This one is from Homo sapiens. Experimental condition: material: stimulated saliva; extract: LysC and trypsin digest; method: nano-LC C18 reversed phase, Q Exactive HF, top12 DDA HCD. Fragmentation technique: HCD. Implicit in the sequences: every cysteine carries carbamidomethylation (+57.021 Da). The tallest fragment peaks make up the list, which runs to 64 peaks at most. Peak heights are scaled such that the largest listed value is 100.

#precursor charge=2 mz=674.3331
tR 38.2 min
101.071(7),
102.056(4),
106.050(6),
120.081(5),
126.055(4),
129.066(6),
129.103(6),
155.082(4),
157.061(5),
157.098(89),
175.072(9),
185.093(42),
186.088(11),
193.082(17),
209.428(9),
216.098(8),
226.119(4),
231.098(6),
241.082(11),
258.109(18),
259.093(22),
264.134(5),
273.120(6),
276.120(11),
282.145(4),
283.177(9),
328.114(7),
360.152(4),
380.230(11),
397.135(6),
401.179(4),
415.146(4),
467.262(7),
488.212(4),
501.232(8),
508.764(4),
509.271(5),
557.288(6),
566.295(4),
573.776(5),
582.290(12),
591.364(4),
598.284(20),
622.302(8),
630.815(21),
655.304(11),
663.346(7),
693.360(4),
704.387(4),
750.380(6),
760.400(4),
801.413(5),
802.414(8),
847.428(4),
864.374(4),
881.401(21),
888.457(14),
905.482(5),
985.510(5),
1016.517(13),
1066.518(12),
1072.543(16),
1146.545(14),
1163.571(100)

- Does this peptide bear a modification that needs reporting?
  The answer is yes: deamidation on Q7.

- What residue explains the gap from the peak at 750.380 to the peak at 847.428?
  Observed 97.048, residue mass 97.053, matched to proline (P).

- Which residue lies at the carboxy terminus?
  Glutamate (E)

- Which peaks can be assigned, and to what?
  101.071	Imm-Q
102.056	Imm-E
155.082	int PG
157.098	a2
185.093	b2
226.119	int PQ
258.109	y2-18
259.093	y2-17
264.134	b3-18
276.120	y2
282.145	b3
283.177	int PGK
380.230	int PPGK
467.262	b5
501.232	y4
509.271	int PGKPQ(deam)
566.295	int PGKPQ(deam)G
573.776	y11-17(2+)
582.290	y11(2+)
598.284	y5
622.302	y12-17(2+)
630.815	y12(2+)
655.304	y6
693.360	b7
750.380	b8
847.428	b9
864.374	y8-17
881.401	y8
1066.518	y10
1072.543	b11
1146.545	y11-17
1163.571	y11

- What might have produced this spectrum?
  SPPGKPQ(deam)GPPQQE (prob. 0.99)

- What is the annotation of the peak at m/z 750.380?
  mz=750.380; ion=b8; description=the first 8 residues (SPPGKPQG), charge 1+

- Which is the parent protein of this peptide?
  Basic salivary proline-rich protein 2 (PRB2, P02812), residues 361 to 373 (not unique: other genes encoding it, 2).

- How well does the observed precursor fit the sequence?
  Since the calculated m/z is 674.3306, the error works out to +3.7 ppm.